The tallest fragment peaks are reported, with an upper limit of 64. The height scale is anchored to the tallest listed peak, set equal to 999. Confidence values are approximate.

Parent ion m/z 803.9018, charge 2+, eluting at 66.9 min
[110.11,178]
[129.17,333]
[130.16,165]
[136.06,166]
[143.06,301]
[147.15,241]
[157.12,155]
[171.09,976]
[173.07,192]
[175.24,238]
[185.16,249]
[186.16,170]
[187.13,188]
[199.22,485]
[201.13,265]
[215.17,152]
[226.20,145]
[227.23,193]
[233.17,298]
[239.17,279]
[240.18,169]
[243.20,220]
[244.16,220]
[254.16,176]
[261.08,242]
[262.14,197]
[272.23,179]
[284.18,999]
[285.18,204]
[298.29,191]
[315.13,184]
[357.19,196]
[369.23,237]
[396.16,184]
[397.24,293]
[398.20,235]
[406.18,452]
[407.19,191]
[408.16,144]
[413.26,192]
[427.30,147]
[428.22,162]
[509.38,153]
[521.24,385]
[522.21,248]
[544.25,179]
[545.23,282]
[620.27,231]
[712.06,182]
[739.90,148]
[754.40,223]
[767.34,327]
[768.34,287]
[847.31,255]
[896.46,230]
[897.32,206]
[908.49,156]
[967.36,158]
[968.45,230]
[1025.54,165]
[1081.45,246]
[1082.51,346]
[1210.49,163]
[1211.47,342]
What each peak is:
y1-18 129.17
a2 143.06
y1 147.15
b2 171.09
y2 262.14
b3 284.18
a4 369.23
b4 397.24
y4 406.18
y5 521.24
y6 620.27
y14^2 754.40
y7 767.34
y8 896.46
y9 967.36
y10 1081.45
y11 1210.49
Peptide candidates:
1. VALIENAEFVDGSDK (confident, 99%)
Mods: none; Elemental formula: C70H111N17O26; Theoretical neutral mass: 1605.7886 Da; Error: +0.3 ppm; Backbone bonds with an ion: 13 of 14; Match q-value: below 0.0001; Precursor neutral mass: 1605.789 Da; Residues whose order the peaks leave open: G12-S13

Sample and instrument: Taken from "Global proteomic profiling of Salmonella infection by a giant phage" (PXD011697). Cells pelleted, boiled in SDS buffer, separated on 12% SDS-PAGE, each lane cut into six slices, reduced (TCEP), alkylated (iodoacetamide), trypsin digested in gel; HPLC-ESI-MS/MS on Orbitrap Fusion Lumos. Recorded for this sample: organism: Salmonella enterica serovar Typhimurium; material: cells; medium: M9CA medium with glucose. Enzyme: trypsin. Tandem mass spectra were obtained on Orbitrap Fusion Lumos. Fragment m/z values are accurate only to about 0.5.